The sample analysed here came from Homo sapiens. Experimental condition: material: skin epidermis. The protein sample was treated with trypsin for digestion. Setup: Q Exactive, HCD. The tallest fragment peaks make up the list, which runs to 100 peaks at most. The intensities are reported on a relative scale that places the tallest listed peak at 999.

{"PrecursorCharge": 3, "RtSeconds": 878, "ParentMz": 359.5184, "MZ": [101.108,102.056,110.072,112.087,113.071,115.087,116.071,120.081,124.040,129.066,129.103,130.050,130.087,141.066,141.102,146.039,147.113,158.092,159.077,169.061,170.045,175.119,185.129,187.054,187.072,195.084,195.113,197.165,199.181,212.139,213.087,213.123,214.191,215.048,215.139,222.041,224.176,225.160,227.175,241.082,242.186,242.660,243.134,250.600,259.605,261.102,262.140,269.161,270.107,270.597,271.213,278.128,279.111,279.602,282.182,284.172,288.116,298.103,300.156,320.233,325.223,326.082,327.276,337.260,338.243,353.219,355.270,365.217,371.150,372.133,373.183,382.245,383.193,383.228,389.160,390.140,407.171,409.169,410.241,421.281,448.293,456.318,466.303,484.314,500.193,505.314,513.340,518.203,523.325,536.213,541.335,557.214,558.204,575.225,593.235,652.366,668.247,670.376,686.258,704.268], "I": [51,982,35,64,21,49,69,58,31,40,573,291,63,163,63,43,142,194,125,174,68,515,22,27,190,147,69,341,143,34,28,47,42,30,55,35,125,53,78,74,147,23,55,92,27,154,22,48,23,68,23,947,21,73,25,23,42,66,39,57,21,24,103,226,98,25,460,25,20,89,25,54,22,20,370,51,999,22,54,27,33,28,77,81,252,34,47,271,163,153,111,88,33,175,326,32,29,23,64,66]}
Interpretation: KLLEGEECR, 0.99
Formula: C44H77N13O16S
Assignments: 175.119 -> y(1)+ | 278.128 -> y(2)+ | 407.171 -> y(3)+ | 536.213 -> y(4)+ | 593.235 -> y(5)+ | 242.186 -> b(2)+ | 355.270 -> b(3)+ | 484.314 -> b(4)+ | 242.660 -> b(4)++ | 541.335 -> b(5)+ | 670.376 -> b(6)+ | 158.092 -> y(1)-NH3+ | 261.102 -> y(2)-NH3+ | 389.160 -> y(3)-H2O+ | 390.140 -> y(3)-NH3+ | 195.084 -> y(3)-H2O++ | 518.203 -> y(4)-H2O+ | 259.605 -> y(4)-H2O++ | 575.225 -> y(5)-H2O+ | 288.116 -> y(5)-H2O++ | 704.268 -> y(6)-H2O+ | 224.176 -> b(2)-H2O+ | 225.160 -> b(2)-NH3+ | 337.260 -> b(3)-H2O+ | 338.243 -> b(3)-NH3+ | 466.303 -> b(4)-H2O+ | 523.325 -> b(5)-H2O+ | 652.366 -> b(6)-H2O+ | 101.108 -> a(1)+ | 214.191 -> a(2)+ | 327.276 -> a(3)+ | 456.318 -> a(4)+ | 513.340 -> a(5)+ | 159.077 -> EG-CO internal | 169.061 -> EG-H2O internal | 187.072 -> EG internal | 199.181 -> LL-CO internal | 215.139 -> LE-CO internal | 227.175 -> LL internal | 243.134 -> LE internal | 300.156 -> LEG internal | 102.056 -> E immonium | 112.087 -> R-NH3 immonium